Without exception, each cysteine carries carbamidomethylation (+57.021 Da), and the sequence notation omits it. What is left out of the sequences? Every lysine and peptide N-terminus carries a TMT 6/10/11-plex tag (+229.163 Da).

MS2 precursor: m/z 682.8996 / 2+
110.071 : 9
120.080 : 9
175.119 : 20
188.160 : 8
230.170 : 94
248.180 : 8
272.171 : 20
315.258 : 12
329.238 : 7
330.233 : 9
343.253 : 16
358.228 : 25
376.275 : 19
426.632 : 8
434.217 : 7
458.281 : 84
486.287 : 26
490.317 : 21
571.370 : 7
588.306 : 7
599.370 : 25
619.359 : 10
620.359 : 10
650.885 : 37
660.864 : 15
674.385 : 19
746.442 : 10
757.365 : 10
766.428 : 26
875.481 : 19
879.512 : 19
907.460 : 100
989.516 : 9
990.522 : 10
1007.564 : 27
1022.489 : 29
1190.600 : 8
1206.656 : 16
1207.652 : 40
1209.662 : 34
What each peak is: 120.080 = imm(F) | 230.170 = whole tag | 330.233 = a1 | 358.228 = b1 | 376.275 = y1 | 486.287 = b2 | 490.317 = y2 | 571.370 = a3 | 599.370 = b3 | 619.359 = y3 | 674.385 = parent-NH3^2+ | 746.442 = b4 | 766.428 = y4 | 875.481 = b5 | 879.512 = y5 | 989.516 = b6 | 990.522 = b6 iso1 | 1007.564 = y6
Sequence: QQIFENK
Estimated confidence: 99%
Calculated mass: 1363.7865 Da
Mass error: -1.4 ppm
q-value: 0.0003
Source protein: non-specific serine/threonine protein kinase (SLK, A0ABI7VZE5)
Neutral mass: 1363.785 Da
Residues whose order the peaks leave open: none

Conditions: Origin (species): Felis catus. Sample details: material: kidney cortex. Enzyme used for proteolysis: trypsin. Tandem mass spectra were obtained on Orbitrap Fusion Lumos.